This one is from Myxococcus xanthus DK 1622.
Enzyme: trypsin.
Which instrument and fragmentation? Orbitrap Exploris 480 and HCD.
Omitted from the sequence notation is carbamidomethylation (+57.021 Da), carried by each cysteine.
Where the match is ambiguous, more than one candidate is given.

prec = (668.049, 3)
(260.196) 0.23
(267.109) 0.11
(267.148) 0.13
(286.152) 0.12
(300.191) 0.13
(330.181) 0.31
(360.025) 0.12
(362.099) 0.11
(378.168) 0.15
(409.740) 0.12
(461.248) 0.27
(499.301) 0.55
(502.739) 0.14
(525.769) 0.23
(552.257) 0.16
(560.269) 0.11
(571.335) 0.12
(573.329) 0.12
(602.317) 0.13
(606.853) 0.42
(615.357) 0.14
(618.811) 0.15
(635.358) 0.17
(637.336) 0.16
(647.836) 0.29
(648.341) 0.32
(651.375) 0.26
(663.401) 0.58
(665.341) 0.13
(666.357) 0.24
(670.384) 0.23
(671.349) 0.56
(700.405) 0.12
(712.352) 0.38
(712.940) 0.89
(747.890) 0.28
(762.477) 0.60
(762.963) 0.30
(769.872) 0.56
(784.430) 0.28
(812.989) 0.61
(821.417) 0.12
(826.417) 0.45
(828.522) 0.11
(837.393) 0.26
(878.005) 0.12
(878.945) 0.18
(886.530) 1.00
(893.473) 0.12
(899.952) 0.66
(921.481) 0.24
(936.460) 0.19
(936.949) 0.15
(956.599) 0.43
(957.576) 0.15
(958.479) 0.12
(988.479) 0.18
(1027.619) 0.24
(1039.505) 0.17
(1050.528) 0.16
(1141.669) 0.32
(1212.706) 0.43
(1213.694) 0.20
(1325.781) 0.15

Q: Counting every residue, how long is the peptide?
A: 19 residues.

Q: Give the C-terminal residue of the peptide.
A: Lysine, symbol K.

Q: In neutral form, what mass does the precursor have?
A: 2001.125 Da, obtained as 3 × (m/z − 1.00728).

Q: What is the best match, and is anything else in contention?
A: TEFTVVLANAGANKINVIK
Probability: 0.99
Other contenders: none

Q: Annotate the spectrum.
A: 886.53 (y17++), 712.94 (y14++), 812.99 (y16++), 762.48 (y15++), 663.40 (y13++), 1212.71 (y12+), 956.60 (y9+), 606.85 (y12++), 1141.67 (y11+), 1027.62 (y10+), 260.20 (y2+), 1325.78 (y13+), 378.17 (b3+), 300.19 (int. TVV), 878.01 (y17-NH3++), 958.48 (b9-NH3+), 571.34 (y11++), 828.52 (y7+), 560.27 (b5-H2O+)

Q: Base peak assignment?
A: m/z 886.530: y17++, the last 17 residues (FTVVLANAGANKINVIK), charge 2+.

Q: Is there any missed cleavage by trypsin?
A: Cleavage was missed after K14, for a total of 1.

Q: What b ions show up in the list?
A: b3.

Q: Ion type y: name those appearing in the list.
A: y2, y7, y9, y10, y11, y12, y13, y14, y15, y16 and y17.